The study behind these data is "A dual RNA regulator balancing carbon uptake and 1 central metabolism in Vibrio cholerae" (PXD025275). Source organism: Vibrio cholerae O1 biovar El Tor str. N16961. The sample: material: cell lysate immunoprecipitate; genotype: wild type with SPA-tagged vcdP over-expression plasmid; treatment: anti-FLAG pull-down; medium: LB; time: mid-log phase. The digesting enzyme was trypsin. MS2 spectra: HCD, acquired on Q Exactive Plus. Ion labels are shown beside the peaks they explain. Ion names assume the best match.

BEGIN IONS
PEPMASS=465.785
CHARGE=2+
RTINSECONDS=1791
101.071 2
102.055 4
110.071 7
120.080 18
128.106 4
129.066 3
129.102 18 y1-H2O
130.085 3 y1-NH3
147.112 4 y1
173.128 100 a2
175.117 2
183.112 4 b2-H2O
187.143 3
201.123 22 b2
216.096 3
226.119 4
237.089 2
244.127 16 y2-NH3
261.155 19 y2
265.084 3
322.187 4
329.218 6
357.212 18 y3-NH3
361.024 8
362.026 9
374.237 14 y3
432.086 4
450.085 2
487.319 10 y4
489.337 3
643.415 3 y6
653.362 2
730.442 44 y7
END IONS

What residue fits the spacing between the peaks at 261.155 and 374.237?
Taking the difference yields 113.082, in agreement with leucine or isoleucine (L/I), residue mass 113.084.

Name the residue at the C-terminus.
Residue: lysine (K).

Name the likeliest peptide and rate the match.
1. SISGVIINK [0.99]

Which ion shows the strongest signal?
The signal at m/z 173.128 corresponds to a2, namely the first 2 residues (SI), charge 1+, minus CO.

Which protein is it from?
Phosphate acetyltransferase (pta, Q9KT08), residues 165 to 173.